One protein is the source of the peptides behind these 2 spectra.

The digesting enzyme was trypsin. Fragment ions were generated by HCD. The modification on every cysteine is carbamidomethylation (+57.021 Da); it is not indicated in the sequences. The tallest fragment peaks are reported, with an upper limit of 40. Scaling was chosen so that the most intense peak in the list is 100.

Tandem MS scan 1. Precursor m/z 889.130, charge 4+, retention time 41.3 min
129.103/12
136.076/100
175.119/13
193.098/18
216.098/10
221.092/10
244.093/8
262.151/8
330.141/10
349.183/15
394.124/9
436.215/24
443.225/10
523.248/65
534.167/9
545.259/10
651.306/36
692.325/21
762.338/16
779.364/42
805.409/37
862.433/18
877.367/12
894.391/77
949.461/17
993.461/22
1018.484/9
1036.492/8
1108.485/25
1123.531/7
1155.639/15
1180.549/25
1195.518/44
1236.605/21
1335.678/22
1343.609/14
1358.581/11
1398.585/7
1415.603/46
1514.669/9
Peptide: KATEDFLGSSSGYSSEDDYVGYSDVDQQSSSSR
Certainty: 99%
Labelled peaks:
175.119 → y1
262.151 → y2
349.183 → y3
436.215 → y4
523.248 → y5
651.306 → y6
779.364 → y7
894.391 → y8
993.461 → y9
1108.485 → y10
1195.518 → y11
1358.581 → y12
1415.603 → y13
1514.669 → y14
545.259 → b5
692.325 → b6
805.409 → b7
862.433 → b8
949.461 → b9
1036.492 → b10
1123.531 → b11
1180.549 → b12
1343.609 → b13
762.338 → y7-NH3
877.367 → y8-NH3
1398.585 → y13-NH3
1018.484 → b10-H2O
193.098 → GY-CO internal
221.092 → GY internal
244.093 → DQ internal
394.124 → DDY internal
136.076 → Y immonium
Probably mixed in: SQNIVTDSSSLSAEAIR, charge 2, m/z 889.45; its peaks: b2 216.098, b3 330.141, b4 443.225, y12 1236.605, y13 1335.678

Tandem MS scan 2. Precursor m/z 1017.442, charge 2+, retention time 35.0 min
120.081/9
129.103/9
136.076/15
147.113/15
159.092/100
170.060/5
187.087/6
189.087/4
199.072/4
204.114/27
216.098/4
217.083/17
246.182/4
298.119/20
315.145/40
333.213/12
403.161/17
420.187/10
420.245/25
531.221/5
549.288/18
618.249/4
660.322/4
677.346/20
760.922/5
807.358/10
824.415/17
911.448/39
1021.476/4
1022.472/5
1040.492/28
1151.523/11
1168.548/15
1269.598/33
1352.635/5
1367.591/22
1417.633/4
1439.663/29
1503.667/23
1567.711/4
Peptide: SEWQSM[Oxidation]TQESFQESSVK
Certainty: 99%
Labelled peaks:
147.113 → y1
246.182 → y2
333.213 → y3
420.245 → y4
549.288 → y5
677.346 → y6
824.415 → y7
911.448 → y8
1040.492 → y9
1168.548 → y10
1269.598 → y11
1503.667 → y13
217.083 → b2
403.161 → b3
531.221 → b4
618.249 → b5
129.103 → y1-H2O
660.322 → y6-NH3
1022.472 → y9-H2O
1151.523 → y10-NH3
1352.635 → y12-CH4SO
1439.663 → y13-CH4SO
807.358 → y14-H2O++
199.072 → b2-H2O
189.087 → a2
216.098 → QS internal
315.145 → WQ internal
120.081 → F immonium
159.092 → W immonium

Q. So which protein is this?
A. SUN domain-containing protein 2 (SUN2, Q9UH99, Homo sapiens).

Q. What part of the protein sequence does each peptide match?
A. KATEDFLGSSSGYSSEDDYVGYSDVDQQSSSSR (122-154), SEWQSMTQESFQESSVK (393-409).

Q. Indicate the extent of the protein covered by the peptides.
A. The peptides cover 50 of the 717 residues, i.e. 7%.